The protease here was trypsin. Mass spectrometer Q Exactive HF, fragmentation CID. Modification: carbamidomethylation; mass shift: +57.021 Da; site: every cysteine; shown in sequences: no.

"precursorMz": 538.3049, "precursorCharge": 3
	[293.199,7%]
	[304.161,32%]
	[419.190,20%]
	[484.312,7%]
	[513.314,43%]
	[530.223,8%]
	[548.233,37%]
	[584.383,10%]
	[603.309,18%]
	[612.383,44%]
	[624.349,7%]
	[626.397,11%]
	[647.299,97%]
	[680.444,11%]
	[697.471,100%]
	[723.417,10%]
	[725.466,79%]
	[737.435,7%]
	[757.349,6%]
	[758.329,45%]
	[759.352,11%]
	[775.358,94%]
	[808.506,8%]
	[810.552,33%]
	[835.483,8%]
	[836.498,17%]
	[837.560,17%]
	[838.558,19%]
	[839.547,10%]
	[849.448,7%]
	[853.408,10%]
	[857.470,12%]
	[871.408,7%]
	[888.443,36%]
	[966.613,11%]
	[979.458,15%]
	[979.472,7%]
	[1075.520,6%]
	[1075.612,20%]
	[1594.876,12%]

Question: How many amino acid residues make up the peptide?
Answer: Residue count: 13.

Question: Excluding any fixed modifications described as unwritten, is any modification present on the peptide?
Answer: The answer is no.

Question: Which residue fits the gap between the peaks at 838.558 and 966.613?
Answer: The step is 128.055; glutamine (Q) has residue mass 128.059 and matches it.

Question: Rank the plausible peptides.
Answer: RLKEVVLQVDEER, strong

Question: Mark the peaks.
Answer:
y2: 304.161
y4-H2O: 530.223
y4: 548.233
b5: 626.397
y5: 647.299
a6: 697.471
b6: 725.466
y6-H2O: 757.349
y6-NH3: 758.329
y6: 775.358
a7: 810.552
b7: 838.558
y7-NH3: 871.408
y7: 888.443
b8: 966.613

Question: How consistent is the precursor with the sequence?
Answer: The calculated m/z equals 538.3054; accordingly, the error equals -1.0 ppm.

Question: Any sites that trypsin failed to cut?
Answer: The sequence shows 2: after R1 and K3.